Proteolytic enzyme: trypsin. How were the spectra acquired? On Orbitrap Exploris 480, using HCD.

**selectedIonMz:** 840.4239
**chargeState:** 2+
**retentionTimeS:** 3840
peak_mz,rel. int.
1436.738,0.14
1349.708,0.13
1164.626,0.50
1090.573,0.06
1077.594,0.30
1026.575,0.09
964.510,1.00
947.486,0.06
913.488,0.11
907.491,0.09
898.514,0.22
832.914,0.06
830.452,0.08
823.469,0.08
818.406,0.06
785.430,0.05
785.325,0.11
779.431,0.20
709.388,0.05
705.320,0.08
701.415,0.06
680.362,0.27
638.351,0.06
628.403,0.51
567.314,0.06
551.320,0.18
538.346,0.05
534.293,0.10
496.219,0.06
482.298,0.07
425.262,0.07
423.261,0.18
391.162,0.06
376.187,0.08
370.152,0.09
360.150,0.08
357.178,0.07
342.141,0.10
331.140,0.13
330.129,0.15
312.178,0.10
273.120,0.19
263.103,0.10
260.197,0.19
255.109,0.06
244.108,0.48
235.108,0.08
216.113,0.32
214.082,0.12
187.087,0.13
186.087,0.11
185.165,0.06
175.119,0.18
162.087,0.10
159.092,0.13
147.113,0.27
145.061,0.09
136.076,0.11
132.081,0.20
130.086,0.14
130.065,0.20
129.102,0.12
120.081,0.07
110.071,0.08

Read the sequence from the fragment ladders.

The uncharged mass of the precursor at m/z 840.4239 (2+) is 1678.833 Da.

y-ion series, C-terminus onward, starting at 19.018 (water plus a proton):
y1 147.113: +128.095 = K
y2 260.197: +113.084 = L/I
y3 423.261: +163.064 = Y
y4 551.320: +128.059 = Q
y5 680.362: +129.042 = E
y6 779.431: +99.069 = V
y7 907.491: +128.060 = Q
y8 964.510: +57.019 = G
y9 1077.594: +113.084 = L/I
y10 1164.626: +87.032 = S
y12 1349.708: +185.082 = possibly A + N, or G + Q (order not shown)
y13 1436.738: +87.030 = S
Subtract the last y ion from the whole peptide (MH+): 243.10 = possibly D + K, or D + Q, or E + N, or G + W (order not shown)

b series, reading in from the N-terminus, initial value a proton (1.007):
b2 244.108: +243.101 = possibly D + Q, or E + N, or G + W (order not shown)
b3 331.140: +87.032 = S

These steps get as far as (243.101 Da)S(185.082 Da)SLGQVEQYLK, leaving the gaps open. Mass does not tell L from I, so L stands for either.

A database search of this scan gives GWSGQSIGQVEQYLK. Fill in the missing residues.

- GW: calculated 243.101, observed 243.101
- GQ: calculated 185.080, observed 185.082
Its calculated mass is 1678.831 Da, and the precursor gives 1678.833.

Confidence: very strong
Peak identities: y1-H2O 129.102; y1-NH3 130.086; Y immonium 136.076; internal SG 145.061; y1 147.113; W immonium 159.092; internal GQ 186.087; a2 216.113; b2 244.108; internal SGQ-H2O 255.109; y2 260.197; internal SGQ 273.120; b3 331.140; internal QVE 357.178; internal SGQS 360.150; b4-H2O 370.152; y3 423.261; y4-NH3 534.293; y4 551.320; y5 680.362; y6 779.431; y7 907.491; y8-NH3 947.486; y8 964.510; y9 1077.594; y10 1164.626; y12 1349.708; y13 1436.738